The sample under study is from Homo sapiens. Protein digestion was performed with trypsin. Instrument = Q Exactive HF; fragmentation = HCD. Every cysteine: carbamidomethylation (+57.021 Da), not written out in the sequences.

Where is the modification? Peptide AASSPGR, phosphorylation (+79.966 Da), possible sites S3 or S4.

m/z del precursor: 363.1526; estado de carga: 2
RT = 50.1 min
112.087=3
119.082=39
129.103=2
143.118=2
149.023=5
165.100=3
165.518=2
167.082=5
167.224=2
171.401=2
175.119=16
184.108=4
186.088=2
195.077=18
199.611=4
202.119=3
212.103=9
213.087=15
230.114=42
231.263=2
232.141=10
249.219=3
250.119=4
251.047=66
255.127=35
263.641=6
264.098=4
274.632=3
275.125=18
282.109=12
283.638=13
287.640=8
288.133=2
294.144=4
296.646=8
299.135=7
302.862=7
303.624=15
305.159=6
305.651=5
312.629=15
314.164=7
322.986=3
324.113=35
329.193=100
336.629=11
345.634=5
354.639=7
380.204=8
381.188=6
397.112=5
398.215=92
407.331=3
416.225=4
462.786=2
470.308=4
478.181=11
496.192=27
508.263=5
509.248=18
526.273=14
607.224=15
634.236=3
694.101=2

Modification site S4, peptide AASS[+79.9663]PGR. ion(s): b3 at 230.114 and y4 at 496.192 | fits: S4 | does not fit: S3.

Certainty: 0.95
Ions assigned: 112.087: imm R-17, 175.119: y1, 199.611: y4-98^2, 202.119: a3, 212.103: b3-18, 230.114: b3, 232.141: y2, 299.135: b4-98, 314.164: prec-98^2, 329.193: y3, 354.639: prec-17^2, 397.112: b4, 398.215: y4-98, 478.181: y4-18, 496.192: y4